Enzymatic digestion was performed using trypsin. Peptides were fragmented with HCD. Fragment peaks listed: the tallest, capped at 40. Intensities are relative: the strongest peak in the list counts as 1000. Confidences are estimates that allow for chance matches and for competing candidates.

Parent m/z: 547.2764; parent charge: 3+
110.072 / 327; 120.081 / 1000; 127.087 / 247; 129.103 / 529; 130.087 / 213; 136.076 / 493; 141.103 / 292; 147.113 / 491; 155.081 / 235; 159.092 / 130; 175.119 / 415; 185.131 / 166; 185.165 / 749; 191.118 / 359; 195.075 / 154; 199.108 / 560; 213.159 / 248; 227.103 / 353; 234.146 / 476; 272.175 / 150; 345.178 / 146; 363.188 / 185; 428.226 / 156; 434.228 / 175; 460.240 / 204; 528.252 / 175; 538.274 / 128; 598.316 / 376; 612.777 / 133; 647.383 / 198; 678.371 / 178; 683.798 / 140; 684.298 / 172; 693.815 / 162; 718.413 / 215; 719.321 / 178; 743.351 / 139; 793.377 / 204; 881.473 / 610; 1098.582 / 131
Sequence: FAPEPSGYLHIGHSK
How sure: fairly confident
Modifications: none
Monoisotopic mass: 1638.8154 Da
Precursor mass error: -4.9 ppm
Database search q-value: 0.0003
Observed mass: 1638.807 Da
Residues whose order the peaks leave open: F1-E4, S6-L9, H10-I11, G12-H13
Peak identities:
110.072 / 327 "imm(H)"; 120.081 / 1000 "imm(F)"; 127.087 / 247 "unassigned"; 129.103 / 529 "y1-18"; 130.087 / 213 "y1-17"; 136.076 / 493 "imm(Y)"; 141.103 / 292 "unassigned"; 147.113 / 491 "y1"; 155.081 / 235 "unassigned"; 159.092 / 130 "unassigned"; 175.119 / 415 "unassigned"; 185.131 / 166 "unassigned"; 185.165 / 749 "unassigned"; 191.118 / 359 "a2"; 195.075 / 154 "unassigned"; 199.108 / 560 "unassigned"; 213.159 / 248 "unassigned"; 227.103 / 353 "unassigned"; 234.146 / 476 "y2"; 272.175 / 150 "unassigned"; 345.178 / 146 "unassigned"; 363.188 / 185 "unassigned"; 428.226 / 156 "y4"; 434.228 / 175 "unassigned"; 460.240 / 204 "unassigned"; 528.252 / 175 "unassigned"; 538.274 / 128 "unassigned"; 598.316 / 376 "y11^2"; 612.777 / 133 "unassigned"; 647.383 / 198 "unassigned"; 678.371 / 178 "y6"; 683.798 / 140 "unassigned"; 684.298 / 172 "unassigned"; 693.815 / 162 "unassigned"; 718.413 / 215 "unassigned"; 719.321 / 178 "unassigned"; 743.351 / 139 "unassigned"; 793.377 / 204 "unassigned"; 881.473 / 610 "unassigned"; 1098.582 / 131 "y10"